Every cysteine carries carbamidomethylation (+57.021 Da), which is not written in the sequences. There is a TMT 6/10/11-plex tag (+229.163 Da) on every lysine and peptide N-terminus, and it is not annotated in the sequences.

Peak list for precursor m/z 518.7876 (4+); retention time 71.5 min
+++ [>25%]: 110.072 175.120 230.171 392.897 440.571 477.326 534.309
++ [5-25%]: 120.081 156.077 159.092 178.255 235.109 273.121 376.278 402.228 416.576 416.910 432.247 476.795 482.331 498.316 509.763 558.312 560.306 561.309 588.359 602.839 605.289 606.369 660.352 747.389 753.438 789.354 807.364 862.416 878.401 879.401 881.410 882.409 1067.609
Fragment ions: 110.072 [immonium H]; 120.081 [immonium F]; 230.171 [tag ion]; 376.278 [y_1]; 402.228 [b_8+++]; 440.571 [b_9+++]; 476.795 [b_6++]; 477.326 [y_2]; 482.331 [b_2-NH3]; 534.309 [b_7++]; 588.359 [y_3-H2O]; 602.839 [b_8++]; 606.369 [y_3]; 660.352 [b_9++]; 753.438 [y_4]; 1067.609 [b_7]
Top candidate: LRPNIEDHDFETK 0.99
PTMs: only the fixed ones
Precursor mass error: +5.3 ppm
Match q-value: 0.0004
Protein: Translation initiation factor IF-3 (infC, B8FZK0)
Position in protein: 117-129
Order not fixed by the main ion series: L1-E6

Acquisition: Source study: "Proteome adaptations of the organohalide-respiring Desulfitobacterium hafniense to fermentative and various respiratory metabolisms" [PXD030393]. The sample originates from Desulfitobacterium hafniense DCB-2. Conditions of this sample: strain: DCB-2; material: cells; extract: OFF-Gel peptide fraction; fraction: 04. The peptides result from digestion with trypsin. Spectra were recorded on Orbitrap Fusion Lumos using HCD fragmentation.